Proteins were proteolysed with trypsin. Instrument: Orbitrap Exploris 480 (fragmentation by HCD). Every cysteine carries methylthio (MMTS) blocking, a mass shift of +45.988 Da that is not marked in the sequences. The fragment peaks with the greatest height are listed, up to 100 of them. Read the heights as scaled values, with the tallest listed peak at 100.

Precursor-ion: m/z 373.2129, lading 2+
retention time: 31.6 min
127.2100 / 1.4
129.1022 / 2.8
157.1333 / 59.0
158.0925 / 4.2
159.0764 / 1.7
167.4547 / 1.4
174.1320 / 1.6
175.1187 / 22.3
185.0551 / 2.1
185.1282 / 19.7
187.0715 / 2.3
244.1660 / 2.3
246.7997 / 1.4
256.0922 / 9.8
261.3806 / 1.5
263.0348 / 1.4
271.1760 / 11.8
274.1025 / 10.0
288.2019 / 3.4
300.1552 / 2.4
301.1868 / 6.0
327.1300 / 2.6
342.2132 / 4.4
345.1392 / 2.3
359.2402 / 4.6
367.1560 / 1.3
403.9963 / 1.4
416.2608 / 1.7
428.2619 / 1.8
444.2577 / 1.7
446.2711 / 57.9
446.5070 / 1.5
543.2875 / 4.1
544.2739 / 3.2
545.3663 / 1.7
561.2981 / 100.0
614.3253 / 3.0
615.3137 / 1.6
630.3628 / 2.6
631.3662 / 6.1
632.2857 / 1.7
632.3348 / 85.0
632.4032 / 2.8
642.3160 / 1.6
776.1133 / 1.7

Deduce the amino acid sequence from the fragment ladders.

Precursor: m/z 373.2129; charge: 2+; neutral mass: 744.411 Da.

y series read C-terminus first; origin at water plus a proton (19.018):
y1 175.1187: +156.1009 = R
y2 288.2019: +113.0832 = L/I
y3 359.2402: +71.0383 = A
y4 446.2711: +87.0309 = S
y5 561.2981: +115.0270 = D
y6 632.3348: +71.0367 = A
Whole peptide (MH+) minus the last y ion: 113.08 = L/I

b series | from N-terminus | start H+ (1.007):
b2 185.1282: +184.1209 = tentatively A + L/I, order unknown
b3 300.1552: +115.0270 = D

The sequence assigned to this spectrum is LADSALR, and its computed mass is 744.413 Da. The mass differences alone cannot distinguish L from I.

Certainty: firm
Ions assigned:
- y1, 175.1187
- y2, 288.2019
- y3, 359.2402
- y4, 446.2711
- y5, 561.2981
- y6, 632.3348
- b2, 185.1282
- b3, 300.1552
- y1-NH3, 158.0925
- y2-NH3, 271.1760
- y3-NH3, 342.2132
- y4-H2O, 428.2619
- y5-H2O, 543.2875
- y5-NH3, 544.2739
- y6-H2O, 614.3253
- y6-NH3, 615.3137
- a2, 157.1333
- internal SA, 159.0764
- internal AD, 187.0715
- internal ADS-H2O, 256.0922
- internal ADS, 274.1025
- internal ADSA, 345.1392